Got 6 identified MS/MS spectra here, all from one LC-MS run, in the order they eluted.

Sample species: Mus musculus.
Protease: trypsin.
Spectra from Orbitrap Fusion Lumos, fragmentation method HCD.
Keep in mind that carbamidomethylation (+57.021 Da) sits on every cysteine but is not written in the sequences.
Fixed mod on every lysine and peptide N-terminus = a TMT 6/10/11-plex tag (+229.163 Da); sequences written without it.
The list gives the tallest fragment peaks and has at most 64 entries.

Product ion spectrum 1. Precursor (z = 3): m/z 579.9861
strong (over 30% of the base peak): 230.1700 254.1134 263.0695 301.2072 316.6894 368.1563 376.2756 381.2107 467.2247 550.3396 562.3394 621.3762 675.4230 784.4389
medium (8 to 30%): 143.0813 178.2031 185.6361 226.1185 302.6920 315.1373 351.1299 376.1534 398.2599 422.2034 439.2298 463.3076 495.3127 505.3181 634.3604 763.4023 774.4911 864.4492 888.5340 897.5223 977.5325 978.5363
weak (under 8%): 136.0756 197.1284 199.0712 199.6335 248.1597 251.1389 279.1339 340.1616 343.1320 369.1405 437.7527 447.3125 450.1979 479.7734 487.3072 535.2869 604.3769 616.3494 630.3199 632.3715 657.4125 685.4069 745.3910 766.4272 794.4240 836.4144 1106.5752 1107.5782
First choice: APPHELTEEEK (confidence 99%)
Molecular formula: C71[13C]8H126N16[15N]2O25 | Intensity explained: 32% | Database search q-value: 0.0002 | Protein match: Cytoplasmic dynein 1 intermediate chain 2 (Dync1i2, O88487) | Neutral mass: 1736.936 Da
Annotated peaks:
376.2756 → y1
301.2072 → b1
230.1700 → whole tag
381.2107 → b5^2
316.6894 → b4^2
505.3181 → y2
398.2599 → b2
864.4492 → y5
634.3604 → y3
763.4023 → y4
978.5363 → y6+i
977.5325 → y6
495.3127 → b3
632.3715 → b4
1107.5782 → y7+i
437.7527 → b6^2
745.3910 → y4-H2O
1106.5752 → y7
616.3494 → y3-H2O
604.3769 → a4
487.3072 → y2-H2O

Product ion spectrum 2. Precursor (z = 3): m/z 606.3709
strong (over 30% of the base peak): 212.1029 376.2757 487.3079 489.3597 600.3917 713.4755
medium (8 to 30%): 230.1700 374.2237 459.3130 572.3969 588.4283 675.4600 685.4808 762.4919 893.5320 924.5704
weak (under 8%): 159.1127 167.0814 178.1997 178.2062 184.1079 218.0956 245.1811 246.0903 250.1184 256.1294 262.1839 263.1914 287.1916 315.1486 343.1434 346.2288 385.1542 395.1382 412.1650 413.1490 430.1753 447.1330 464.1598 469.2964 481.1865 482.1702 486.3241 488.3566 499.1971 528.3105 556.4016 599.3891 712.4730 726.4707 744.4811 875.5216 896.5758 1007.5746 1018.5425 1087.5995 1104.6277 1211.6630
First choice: GSILIPNMSSVLK (confidence 99%)
Molecular formula: C76[13C]8H147N17[15N]2O22S | Intensity explained: 90% | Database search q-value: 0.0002 | Protein match: Cytochrome P450 2D10 (Cyp2d10, P24456) | Neutral mass: 1816.091 Da
Annotated peaks:
600.3917 → b4
713.4755 → b5
489.3597 → y2
487.3079 → b3
376.2757 → y1
212.1029 → internal PN
762.4919 → y5
675.4600 → y4
588.4283 → y3
924.5704 → b7
685.4808 → a5
230.1700 → whole tag
572.3969 → a4
459.3130 → a3
374.2237 → b2
893.5320 → y6
343.1434 → internal PNM
1007.5746 → y7
184.1079 → internal PN-CO
1104.6277 → y8
245.1811 → y2^2
430.1753 → internal PNMS
744.4811 → y5-H2O
1211.6630 → b10-H2O
246.0903 → internal NM
896.5758 → a7
875.5216 → y6-H2O
346.2288 → a2
218.0956 → internal NM-CO
469.2964 → b3-H2O
1087.5995 → y8-NH3
287.1916 → b1

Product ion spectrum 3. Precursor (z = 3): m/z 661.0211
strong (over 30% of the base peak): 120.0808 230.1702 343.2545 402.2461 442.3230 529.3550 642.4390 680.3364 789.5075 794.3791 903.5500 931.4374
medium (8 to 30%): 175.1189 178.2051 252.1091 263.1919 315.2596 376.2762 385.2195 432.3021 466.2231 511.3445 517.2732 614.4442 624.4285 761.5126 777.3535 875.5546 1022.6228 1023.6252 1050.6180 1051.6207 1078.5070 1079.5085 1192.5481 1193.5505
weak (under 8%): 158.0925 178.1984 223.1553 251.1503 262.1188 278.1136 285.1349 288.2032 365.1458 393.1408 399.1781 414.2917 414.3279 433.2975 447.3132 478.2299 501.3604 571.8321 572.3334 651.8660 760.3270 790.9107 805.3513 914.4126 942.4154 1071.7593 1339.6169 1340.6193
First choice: LVSLFNFHNYDNLR (confidence 99%)
Molecular formula: C89[13C]4H138N23[15N]O24 | Intensity explained: 83% | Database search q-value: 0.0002 | Protein match: Glutaminase liver isoform, mitochondrial (Gls2, Q571F8) | Neutral mass: 1980.041 Da
Annotated peaks:
120.0808 → imm F
794.3791 → y6
529.3550 → b3
642.4390 → b4
903.5500 → b6
789.5075 → b5
402.2461 → y3
931.4374 → y7
442.3230 → b2
230.1702 → whole tag
680.3364 → y5
343.2545 → b1
175.1189 → y1
624.4285 → b4-H2O
511.3445 → b3-H2O
614.4442 → a4
777.3535 → y6-NH3
1193.5505 → y9+i
466.2231 → y7^2
1050.6180 → b7
1023.6252 → a7+i
517.2732 → y4
1022.6228 → a7
315.2596 → a1
1192.5481 → y9
1078.5070 → y8
761.5126 → a5
875.5546 → a6
252.1091 → internal HN
385.2195 → y3-NH3
262.1188 → internal FN
914.4126 → y7-NH3
285.1349 → internal FH
393.1408 → internal NYD
288.2032 → y2
501.3604 → a3
399.1781 → internal NFH
278.1136 → internal NY
1339.6169 → y10
158.0925 → y1-NH3
414.3279 → a2

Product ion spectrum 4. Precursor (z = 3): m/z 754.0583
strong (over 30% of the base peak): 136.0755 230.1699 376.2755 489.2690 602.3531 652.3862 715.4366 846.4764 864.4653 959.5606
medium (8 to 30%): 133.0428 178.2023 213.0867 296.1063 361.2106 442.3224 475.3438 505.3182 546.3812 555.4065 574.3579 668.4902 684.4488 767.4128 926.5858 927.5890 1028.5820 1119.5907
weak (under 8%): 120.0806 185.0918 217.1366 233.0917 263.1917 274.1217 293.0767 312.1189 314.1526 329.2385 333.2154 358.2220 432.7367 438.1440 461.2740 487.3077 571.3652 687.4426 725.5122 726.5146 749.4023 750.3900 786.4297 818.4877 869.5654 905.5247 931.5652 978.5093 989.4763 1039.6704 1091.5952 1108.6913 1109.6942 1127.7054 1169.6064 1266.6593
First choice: MQLIMLCYNPDFEK (confidence 99%)
Molecular formula: C96[13C]8H164N20[15N]2O27S3 | Intensity explained: 75% | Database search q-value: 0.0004 | Protein match: Glutathione S-transferase Mu 1 (Gstm1, P10649) | Neutral mass: 2259.153 Da
Annotated peaks:
715.4366 → b4
846.4764 → b5
602.3531 → b3
864.4653 → y5
652.3862 → y3
376.2755 → y1
489.2690 → b2
230.1699 → whole tag
136.0755 → imm Y
959.5606 → b6
767.4128 → y4
505.3182 → y2
213.0867 → internal PD
133.0428 → imm C(cam)
574.3579 → a3
1119.5907 → b7
361.2106 → b1
687.4426 → a4
1091.5952 → a7
978.5093 → y6
120.0806 → imm F
185.0918 → internal PD-CO
432.7367 → y5^2
274.1217 → internal LC
438.1440 → internal CYN
487.3077 → y2-H2O
750.3900 → y4-NH3
333.2154 → a1
461.2740 → a2
931.5652 → a6
749.4023 → y4-H2O
Likely also present: VLILGSGGLSIGQAGEFDYSGSQAVK, charge 4, m/z 753.67; its peaks: b2 442.3224, y2 475.3438, y3 546.3812, b3 555.4065, b4 668.4902, b5 725.5122, y6 818.4877, b7 869.5654, y7 905.5247, b8 926.5858, b9 1039.6704

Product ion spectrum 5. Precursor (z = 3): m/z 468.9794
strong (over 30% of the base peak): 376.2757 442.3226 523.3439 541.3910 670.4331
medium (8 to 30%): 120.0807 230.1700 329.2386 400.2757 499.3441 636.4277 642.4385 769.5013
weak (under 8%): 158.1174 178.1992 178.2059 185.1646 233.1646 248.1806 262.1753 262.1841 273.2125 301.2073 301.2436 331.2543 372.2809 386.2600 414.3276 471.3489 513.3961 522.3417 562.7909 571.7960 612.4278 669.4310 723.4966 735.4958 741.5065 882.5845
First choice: VIVEVLFK (confidence 99%)
Molecular formula: C63[13C]8H119N11[15N]2O15 | Intensity explained: 88% | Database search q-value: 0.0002 | Protein match: Acyl-coenzyme A synthetase ACSM1, mitochondrial (Acsm1, Q91VA0) | Neutral mass: 1403.916 Da
Annotated peaks:
670.4331 → b4
523.3439 → y2
376.2757 → y1
541.3910 → b3
442.3226 → b2
329.2386 → b1
769.5013 → b5
636.4277 → y3
230.1700 → whole tag
120.0807 → imm F
642.4385 → a4
301.2436 → a1
741.5065 → a5
513.3961 → a3
414.3276 → a2
735.4958 → y4
262.1753 → y2^2
882.5845 → b6

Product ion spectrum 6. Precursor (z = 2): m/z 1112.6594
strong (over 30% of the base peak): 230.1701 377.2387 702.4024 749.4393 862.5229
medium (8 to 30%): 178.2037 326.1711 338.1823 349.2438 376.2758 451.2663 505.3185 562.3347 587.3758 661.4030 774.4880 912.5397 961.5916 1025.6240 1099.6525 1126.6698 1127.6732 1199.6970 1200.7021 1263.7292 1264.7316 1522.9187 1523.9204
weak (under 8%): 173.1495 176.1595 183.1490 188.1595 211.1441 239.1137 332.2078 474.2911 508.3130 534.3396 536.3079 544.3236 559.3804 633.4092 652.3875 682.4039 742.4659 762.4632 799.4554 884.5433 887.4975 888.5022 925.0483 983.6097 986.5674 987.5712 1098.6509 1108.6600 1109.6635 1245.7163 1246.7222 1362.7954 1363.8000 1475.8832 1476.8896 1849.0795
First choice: FPLDPLITHVLPFEK (confidence 99%)
Molecular formula: C103[13C]8H172N20[15N]2O25 | Intensity explained: 81% | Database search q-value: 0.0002 | Protein match: Alcohol dehydrogenase 1 (Adh1, P00329) | Neutral mass: 2223.304 Da
Annotated peaks:
749.4393 → y4
702.4024 → b4
230.1701 → whole tag
377.2387 → b1
862.5229 → y5
349.2438 → a1
376.2758 → y1
661.4030 → internal PLITHV
912.5397 → b6
326.1711 → internal PLD
562.3347 → internal PLITH
1264.7316 → b9+i
961.5916 → y6
1200.7021 → y8+i
1199.6970 → y8
1127.6732 → b8+i
505.3185 → y2
338.1823 → internal THV
1263.7292 → b9
1522.9187 → y11
1126.6698 → b8
587.3758 → b3
451.2663 → internal ITHV
1025.6240 → b7
211.1441 → internal PL
1098.6509 → y7
559.3804 → a3
652.3875 → y3
239.1137 → internal TH
884.5433 → a6
536.3079 → internal PLDPL
474.2911 → b2
1362.7954 → b10
1109.6635 → b8-H2O+i
183.1490 → internal PL-CO
799.4554 → b5
1108.6600 → b8-H2O
1246.7222 → b9-H2O+i
1475.8832 → b11
1245.7163 → b9-H2O